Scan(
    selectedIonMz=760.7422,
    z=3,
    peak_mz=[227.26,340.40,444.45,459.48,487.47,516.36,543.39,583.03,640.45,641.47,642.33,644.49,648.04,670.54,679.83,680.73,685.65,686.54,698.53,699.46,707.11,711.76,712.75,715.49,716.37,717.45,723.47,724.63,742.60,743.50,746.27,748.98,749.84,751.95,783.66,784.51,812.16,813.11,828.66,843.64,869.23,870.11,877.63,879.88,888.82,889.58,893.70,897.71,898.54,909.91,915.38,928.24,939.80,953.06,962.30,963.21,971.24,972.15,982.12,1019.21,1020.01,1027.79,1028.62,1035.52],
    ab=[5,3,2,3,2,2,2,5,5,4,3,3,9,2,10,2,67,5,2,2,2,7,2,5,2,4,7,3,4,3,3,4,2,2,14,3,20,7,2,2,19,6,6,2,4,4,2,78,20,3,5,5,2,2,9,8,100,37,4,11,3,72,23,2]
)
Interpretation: ILIFGNGGSAADAQHIAAELVGR 99%
Chemical formula: C100H162N30O31; Theoretical neutral mass: 2279.2022 Da; Explained intensity: 63%; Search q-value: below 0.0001; Measured neutral mass: 2279.205 Da; Order taken from the database: G7-D12, A13-A17, A18-R23
Explained peaks: b2 227.26, b3 340.40, b4 487.47, y11^2+ 583.03, y6 644.49, y20^3+ 648.04, y21-17^3+ or y21-18^3+ 679.83, y21^3+ 685.65, y16^2+ or b16^2+ 783.66, y17^2+ 812.16, y18^2+ 869.23, y19^2+ 897.71, y20-18^2+ or y20-17^2+ 962.30, y20^2+ 971.24, y21^2+ 1027.79

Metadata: Species in the dataset: Bathymodiolus thermophilus and Bathymodiolus azoricus. Conditions of this sample: material: gill tissue. The enzyme used for digestion was trypsin. Fragment m/z values are accurate only to about 0.5.